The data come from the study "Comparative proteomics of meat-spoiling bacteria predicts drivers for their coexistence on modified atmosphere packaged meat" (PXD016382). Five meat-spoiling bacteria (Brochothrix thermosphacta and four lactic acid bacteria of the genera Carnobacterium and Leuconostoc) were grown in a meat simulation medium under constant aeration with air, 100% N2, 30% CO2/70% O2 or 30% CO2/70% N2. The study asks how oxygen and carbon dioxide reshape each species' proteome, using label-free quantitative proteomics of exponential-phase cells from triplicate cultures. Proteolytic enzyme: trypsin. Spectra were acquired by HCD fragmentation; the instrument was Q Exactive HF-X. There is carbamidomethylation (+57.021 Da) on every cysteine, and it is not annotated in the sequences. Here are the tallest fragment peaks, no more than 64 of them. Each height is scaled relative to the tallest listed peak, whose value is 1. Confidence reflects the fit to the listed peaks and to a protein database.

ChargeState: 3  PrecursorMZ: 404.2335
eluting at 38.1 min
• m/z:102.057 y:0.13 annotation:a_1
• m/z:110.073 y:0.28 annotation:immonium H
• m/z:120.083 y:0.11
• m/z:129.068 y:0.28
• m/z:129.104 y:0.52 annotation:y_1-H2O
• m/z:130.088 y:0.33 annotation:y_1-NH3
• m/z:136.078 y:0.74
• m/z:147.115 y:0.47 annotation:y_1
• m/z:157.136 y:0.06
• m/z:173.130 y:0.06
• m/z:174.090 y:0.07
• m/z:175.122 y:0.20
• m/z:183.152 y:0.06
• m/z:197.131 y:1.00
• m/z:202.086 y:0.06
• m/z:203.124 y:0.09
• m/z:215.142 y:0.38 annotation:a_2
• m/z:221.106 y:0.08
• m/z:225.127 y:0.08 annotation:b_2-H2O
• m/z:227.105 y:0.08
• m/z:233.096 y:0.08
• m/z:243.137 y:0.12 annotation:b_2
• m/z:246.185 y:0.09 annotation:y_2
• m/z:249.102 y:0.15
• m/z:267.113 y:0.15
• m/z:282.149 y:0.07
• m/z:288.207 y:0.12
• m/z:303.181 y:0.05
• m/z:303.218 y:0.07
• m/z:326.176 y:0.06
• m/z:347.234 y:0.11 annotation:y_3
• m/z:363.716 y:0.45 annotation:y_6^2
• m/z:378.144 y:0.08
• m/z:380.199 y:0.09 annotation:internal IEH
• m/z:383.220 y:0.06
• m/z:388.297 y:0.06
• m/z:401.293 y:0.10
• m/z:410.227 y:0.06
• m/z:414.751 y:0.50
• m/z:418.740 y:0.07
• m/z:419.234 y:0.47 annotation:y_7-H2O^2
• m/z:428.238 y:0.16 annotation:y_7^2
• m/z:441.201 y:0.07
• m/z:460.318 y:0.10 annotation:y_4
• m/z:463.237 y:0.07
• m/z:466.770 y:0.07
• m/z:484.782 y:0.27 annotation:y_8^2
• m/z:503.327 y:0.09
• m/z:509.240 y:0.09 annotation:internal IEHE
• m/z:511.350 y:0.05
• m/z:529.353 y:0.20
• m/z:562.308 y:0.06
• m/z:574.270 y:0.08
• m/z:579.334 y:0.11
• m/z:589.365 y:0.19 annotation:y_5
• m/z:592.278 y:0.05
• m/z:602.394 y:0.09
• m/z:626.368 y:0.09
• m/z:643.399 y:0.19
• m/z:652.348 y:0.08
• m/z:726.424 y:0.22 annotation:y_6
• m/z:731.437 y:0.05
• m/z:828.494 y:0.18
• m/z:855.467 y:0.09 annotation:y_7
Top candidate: EIIEHELTVK
Match probability: 99%
Modified residues: none
Elemental formula: C54H91N13O18
Explained intensity: 43%
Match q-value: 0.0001
Protein: DNA-binding protein Spo0J-like (noc, A0A1D2JYU8)
Measured neutral mass: 1209.679 Da
Order not fixed by the main ion series: E1-I2